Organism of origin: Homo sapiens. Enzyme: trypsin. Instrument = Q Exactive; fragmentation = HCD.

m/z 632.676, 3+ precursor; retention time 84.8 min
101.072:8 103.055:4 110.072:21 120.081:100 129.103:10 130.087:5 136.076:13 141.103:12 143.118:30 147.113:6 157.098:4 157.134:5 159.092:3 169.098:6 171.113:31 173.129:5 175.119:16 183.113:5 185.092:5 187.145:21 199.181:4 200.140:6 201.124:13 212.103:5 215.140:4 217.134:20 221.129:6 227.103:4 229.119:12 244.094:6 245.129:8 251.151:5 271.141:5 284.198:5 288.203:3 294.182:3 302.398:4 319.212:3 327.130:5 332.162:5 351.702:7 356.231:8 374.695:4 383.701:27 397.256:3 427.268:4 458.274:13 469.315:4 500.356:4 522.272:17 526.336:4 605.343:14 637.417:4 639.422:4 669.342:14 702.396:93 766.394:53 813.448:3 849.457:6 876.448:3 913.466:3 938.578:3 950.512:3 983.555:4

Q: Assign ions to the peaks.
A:
- 101.072: imm. Q
- 120.081: imm. F
- 143.118: a2
- 171.113: b2
- 173.129: internal-SL-CO
- 175.119: y1
- 183.113: internal-SL-H2O
- 201.124: internal-SL
- 217.134: internal-FP-CO
- 229.119: internal-LD
- 244.094: internal-DQ
- 245.129: internal-FP
- 284.198: b3
- 332.162: internal-PFS
- 351.702: y6-CH4SO 2+
- 356.231: internal-LK(gg)
- 374.695: y6-H2O 2+
- 383.701: y6 2+
- 427.268: internal-ALK(gg)
- 458.274: y4-CH4SO
- 469.315: internal-LK(gg)L
- 522.272: y4
- 526.336: b4
- 605.343: b10-H2O 2+
- 639.422: b5
- 669.342: y5
- 702.396: y6-CH4SO
- 766.394: y6
- 913.466: y7
- 950.512: y8-CH4SO
- 983.555: b8

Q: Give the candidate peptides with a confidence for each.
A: VALK(gg)LDQTFPFSLM(ox)R
Certainty: 99%

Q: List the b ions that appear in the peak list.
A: b2, b3, b4, b5 and b8.

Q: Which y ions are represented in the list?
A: y1, y4, y5, y6 and y7.

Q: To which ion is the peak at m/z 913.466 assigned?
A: The ion at m/z 913.466 is y7, corresponding to the last 7 residues (FPFSLMR), charge 1+.